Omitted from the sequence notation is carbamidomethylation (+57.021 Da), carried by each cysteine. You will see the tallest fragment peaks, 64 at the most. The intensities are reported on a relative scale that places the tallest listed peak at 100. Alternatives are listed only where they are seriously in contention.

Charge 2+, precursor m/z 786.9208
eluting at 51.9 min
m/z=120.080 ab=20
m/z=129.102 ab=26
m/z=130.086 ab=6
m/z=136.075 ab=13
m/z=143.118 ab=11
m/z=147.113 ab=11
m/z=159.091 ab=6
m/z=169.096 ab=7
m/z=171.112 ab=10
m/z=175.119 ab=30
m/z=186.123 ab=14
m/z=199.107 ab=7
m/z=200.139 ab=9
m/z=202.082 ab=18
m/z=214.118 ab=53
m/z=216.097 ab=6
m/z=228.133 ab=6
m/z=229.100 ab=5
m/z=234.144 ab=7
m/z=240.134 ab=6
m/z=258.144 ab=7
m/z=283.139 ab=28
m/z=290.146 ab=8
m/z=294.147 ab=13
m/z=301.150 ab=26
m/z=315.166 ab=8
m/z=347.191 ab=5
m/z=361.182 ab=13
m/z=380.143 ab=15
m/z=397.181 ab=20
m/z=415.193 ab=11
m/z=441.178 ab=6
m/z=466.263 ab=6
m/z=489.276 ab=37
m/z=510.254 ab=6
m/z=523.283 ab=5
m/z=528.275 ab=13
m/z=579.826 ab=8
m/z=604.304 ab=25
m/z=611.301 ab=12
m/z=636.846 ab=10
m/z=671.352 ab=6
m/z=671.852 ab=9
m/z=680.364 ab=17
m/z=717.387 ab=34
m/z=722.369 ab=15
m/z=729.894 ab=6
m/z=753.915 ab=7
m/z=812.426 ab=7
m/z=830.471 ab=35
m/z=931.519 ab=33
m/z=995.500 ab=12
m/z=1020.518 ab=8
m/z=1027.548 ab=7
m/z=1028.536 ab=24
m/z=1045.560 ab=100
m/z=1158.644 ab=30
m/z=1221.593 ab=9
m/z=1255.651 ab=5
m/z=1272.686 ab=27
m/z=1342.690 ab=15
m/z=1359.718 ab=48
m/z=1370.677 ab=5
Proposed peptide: (carb)-AVSNINTLLDKADR
Match probability: 99%
Modifications: carbamylation on the N-terminus
Formula: C65H113N21O24
Calculated mass: 1571.8267 Da
Mass error: +0.2 ppm
Bonds covered: 13 of 13
Neutral mass: 1571.827 Da
Order not fixed by the main ion series: none
Peak labels: 175.12 y1, 290.15 y2, 361.18 y3, 489.28 y4, 604.30 y5, 717.39 y6, 830.47 y7, 931.52 y8, 466.26 y8^2+, 1045.56 y9, 523.28 y9^2+, 1158.64 y10, 579.83 y10^2+, 1272.69 y11, 636.85 y11^2+, 1359.72 y12, 680.36 y12^2+, 729.89 y13^2+, 214.12 b2, 301.15 b3, 415.19 b4, 528.28 b5, 1027.55 y9-H2O, 1028.54 y9-NH3, 1255.65 y11-NH3, 1342.69 y12-NH3, 671.35 y12-H2O^2+, 671.85 y12-NH3^2+, 283.14 b3-H2O, 397.18 b4-H2O, 186.12 a2, 200.14 int(KA), 202.08 int(SN), 216.10 int(NT), 228.13 int(NI), 315.17 int(SNI)

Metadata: The material is from Homo sapiens. Experimental condition: clinical group: histologically normal; time: fetal; material: testis; extract: basic reversed-phase peptide fractionation; method: basic reversed-phase fractionation, LTQ Orbitrap Elite; fraction: 07. Proteins were cut into peptides with trypsin. Fragmented using HCD.